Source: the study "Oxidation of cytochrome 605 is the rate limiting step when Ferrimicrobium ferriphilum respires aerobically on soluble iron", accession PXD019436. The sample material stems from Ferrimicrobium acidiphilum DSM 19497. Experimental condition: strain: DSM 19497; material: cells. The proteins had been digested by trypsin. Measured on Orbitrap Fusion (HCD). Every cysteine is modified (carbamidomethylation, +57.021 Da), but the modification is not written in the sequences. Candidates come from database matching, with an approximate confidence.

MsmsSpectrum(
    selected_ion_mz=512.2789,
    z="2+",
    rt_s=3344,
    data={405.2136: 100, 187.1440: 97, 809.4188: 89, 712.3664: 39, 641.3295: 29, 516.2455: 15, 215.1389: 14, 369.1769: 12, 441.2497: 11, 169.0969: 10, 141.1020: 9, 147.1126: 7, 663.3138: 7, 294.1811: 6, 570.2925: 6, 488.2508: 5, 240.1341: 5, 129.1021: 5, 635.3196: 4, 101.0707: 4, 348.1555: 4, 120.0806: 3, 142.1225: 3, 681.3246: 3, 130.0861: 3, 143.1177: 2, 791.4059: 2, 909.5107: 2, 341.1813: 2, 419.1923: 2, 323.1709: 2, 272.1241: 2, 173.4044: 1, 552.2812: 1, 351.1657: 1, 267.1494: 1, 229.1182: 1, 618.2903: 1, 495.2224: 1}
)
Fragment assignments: 147.1126 y1; 294.1811 y2; 441.2497 y3; 570.2925 y4; 641.3295 y5; 712.3664 y6; 809.4188 y7; 405.2136 y7(2+); 215.1389 b2; 129.1021 y1-H2O; 130.0861 y1-NH3; 552.2812 y4-H2O; 791.4059 y7-H2O; 187.1440 a2; 141.1020 int. PA-CO; 169.0969 int. PA; 240.1341 int. PAA; 272.1241 int. AAE; 348.1555 int. AEF; 369.1769 int. PAAE; 419.1923 int. AAEF; 495.2224 int. AEFF; 516.2455 int. PAAEF; 663.3138 int. PAAEFF; 120.0806 imm(F)
Call: TIPAAEFFK
ID confidence: very high, 99%
Precursor mass error: -0.4 ppm; Bonds covered: 7 of 8; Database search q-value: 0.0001; Taxon: Ferrimicrobium acidiphilum; Precursor neutral mass: 1022.543 Da; Stretches of unproven order: T1-I2